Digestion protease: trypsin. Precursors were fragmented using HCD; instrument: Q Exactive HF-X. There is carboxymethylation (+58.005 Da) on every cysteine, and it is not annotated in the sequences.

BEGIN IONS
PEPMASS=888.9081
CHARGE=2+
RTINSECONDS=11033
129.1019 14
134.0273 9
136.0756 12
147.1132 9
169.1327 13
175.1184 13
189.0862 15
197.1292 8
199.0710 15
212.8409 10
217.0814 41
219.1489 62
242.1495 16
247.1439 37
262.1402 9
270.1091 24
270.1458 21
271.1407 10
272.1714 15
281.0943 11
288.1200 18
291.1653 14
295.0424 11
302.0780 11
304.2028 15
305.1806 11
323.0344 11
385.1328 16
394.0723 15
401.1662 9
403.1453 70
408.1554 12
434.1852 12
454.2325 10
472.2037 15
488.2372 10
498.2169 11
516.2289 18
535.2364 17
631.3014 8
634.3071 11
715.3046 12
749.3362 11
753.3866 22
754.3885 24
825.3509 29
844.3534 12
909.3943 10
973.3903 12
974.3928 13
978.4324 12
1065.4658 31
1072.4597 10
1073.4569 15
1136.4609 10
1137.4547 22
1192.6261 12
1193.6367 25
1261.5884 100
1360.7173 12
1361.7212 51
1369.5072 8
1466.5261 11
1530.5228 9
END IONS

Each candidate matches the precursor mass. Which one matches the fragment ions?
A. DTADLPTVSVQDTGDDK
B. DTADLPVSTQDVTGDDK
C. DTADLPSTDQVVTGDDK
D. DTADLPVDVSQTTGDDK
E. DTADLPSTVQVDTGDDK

Choice B (DTADLPVSTQDVTGDDK). Number of matched b and y ions: 10 for A, 14 for B, 11 for C, 11 for D and 11 for E.

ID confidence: 0.99
Fragment assignments: 129.1019 = y1-H2O | 147.1132 = y1 | 189.0862 = a2 | 199.0710 = b2-H2O | 217.0814 = b2 | 262.1402 = y2 | 270.1091 = b3-H2O | 288.1200 = b3 | 385.1328 = b4-H2O | 403.1453 = b4 | 434.1852 = y4 | 488.2372 = a5 | 498.2169 = b5-H2O | 516.2289 = b5 | 535.2364 = y5 | 631.3014 = y12²⁺ | 634.3071 = y6 | 749.3362 = y7 | 978.4324 = y9 | 1065.4658 = y10 | 1261.5884 = y12
Likely also present: VFCCAYEENM[Oxidation]YGSK (2+), giving 247.1439 = b2 | 291.1653 = y3 | 408.1554 = b3 | 454.2325 = y4 | 715.3046 = y6 | 844.3534 = y7 | 973.3903 = y8 | 1136.4609 = y9